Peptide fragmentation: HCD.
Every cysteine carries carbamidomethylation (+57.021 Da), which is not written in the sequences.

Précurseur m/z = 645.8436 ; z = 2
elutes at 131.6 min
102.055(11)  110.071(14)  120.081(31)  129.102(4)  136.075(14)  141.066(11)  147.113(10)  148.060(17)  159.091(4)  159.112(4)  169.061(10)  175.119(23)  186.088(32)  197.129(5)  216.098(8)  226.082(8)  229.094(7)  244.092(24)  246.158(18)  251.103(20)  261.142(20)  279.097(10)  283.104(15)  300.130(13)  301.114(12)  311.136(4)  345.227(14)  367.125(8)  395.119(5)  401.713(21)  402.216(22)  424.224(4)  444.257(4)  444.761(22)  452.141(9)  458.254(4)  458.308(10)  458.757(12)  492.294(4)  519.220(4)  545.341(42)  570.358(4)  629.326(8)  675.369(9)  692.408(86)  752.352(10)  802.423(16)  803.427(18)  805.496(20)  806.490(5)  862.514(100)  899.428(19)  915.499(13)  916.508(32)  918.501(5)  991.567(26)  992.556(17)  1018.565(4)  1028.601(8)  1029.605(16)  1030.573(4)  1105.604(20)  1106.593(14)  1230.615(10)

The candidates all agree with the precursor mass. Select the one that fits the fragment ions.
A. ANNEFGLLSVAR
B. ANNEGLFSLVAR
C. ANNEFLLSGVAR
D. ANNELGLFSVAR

Option B: ANNEGLFSLVAR.

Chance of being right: 99%
Marked peaks: [(862.514, "y_8"), (692.408, "y_6"), (545.341, "y_5"), (186.088, "b_2"), (120.081, "F immonium"), (991.567, "y_9"), (244.092, "int. NE"), (175.119, "y_1"), (1105.604, "y_10"), (805.496, "y_7"), (246.158, "y_2"), (283.104, "b_3-NH3"), (345.227, "y_3"), (300.130, "b_3"), (301.114, "int. NEG"), (102.055, "E immonium"), (169.061, "b_2-NH3"), (458.308, "y_4"), (216.098, "int. NE-CO"), (226.082, "int. NE-H2O"), (229.094, "int. NN")]